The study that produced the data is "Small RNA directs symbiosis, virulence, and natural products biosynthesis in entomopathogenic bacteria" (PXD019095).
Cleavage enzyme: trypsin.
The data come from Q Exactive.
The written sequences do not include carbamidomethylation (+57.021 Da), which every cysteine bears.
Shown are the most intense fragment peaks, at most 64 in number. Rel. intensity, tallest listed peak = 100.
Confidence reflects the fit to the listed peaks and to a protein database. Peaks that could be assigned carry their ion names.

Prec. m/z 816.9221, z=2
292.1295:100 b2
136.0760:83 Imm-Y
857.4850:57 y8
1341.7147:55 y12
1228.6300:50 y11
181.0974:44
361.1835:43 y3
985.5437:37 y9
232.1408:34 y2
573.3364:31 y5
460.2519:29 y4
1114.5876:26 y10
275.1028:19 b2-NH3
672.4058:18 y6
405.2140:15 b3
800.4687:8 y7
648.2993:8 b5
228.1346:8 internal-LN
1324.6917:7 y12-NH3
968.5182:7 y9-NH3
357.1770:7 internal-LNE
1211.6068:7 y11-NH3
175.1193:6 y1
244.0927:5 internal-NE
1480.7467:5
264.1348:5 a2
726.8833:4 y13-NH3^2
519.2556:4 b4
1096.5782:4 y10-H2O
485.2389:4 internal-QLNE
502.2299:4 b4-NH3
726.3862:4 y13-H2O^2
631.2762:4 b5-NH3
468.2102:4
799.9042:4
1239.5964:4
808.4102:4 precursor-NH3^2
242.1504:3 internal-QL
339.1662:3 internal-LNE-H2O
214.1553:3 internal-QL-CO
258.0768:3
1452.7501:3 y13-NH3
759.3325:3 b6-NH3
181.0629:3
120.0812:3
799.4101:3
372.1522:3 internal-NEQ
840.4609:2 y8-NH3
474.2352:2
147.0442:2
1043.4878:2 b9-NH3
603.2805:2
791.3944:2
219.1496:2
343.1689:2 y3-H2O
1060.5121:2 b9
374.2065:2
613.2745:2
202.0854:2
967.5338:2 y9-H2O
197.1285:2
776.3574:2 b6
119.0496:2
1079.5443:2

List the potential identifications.
YQLNEQGQVLVEGR
Probability: 0.99
Runners-up: none close

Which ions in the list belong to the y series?
y1, y2, y3, y4, y5, y6, y7, y8, y9, y10, y11 and y12.

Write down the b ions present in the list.
b2, b3, b4, b5, b6 and b9.

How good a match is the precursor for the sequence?
The error is +1.8 ppm, given a calculated m/z of 816.9206.

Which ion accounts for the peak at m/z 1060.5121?
m/z: 1060.5121 | Ion: b9 | Description: the first 9 residues (YQLNEQGQV), charge 1+